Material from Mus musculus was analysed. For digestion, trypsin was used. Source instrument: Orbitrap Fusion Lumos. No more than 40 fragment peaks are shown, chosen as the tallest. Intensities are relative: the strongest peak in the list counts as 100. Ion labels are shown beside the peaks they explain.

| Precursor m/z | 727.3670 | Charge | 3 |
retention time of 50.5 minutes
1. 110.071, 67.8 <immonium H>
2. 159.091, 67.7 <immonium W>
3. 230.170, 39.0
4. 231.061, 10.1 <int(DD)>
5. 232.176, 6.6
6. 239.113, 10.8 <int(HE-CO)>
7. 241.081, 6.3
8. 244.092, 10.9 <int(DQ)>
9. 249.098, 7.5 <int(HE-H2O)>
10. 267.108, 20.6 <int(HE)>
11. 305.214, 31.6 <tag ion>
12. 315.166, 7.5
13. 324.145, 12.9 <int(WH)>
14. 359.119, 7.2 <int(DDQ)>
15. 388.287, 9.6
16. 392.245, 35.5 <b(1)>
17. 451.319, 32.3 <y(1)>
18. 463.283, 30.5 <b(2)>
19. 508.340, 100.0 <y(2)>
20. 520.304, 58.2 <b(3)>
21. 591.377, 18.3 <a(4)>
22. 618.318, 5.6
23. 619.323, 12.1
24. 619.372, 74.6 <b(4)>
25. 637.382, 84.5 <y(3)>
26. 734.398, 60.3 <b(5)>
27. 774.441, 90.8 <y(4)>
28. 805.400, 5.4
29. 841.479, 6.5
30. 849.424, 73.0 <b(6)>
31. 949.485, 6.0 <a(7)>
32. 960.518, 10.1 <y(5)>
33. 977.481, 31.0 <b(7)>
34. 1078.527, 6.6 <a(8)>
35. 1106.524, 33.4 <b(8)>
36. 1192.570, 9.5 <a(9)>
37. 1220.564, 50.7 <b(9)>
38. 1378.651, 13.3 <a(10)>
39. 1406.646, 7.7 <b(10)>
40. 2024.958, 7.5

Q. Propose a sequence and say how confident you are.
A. [TMTpro]-SAGVDDQENWHEGK[TMTpro] - very strong, 99%

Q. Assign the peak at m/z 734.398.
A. The ion b(5) accounts for m/z 734.398: the first 5 residues (SAGVD), charge 1+.

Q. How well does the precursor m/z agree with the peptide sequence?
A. The calculated value is m/z 727.3670, and the resulting error is 0.0 ppm.

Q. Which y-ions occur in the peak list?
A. y1, y2, y3, y4 and y5.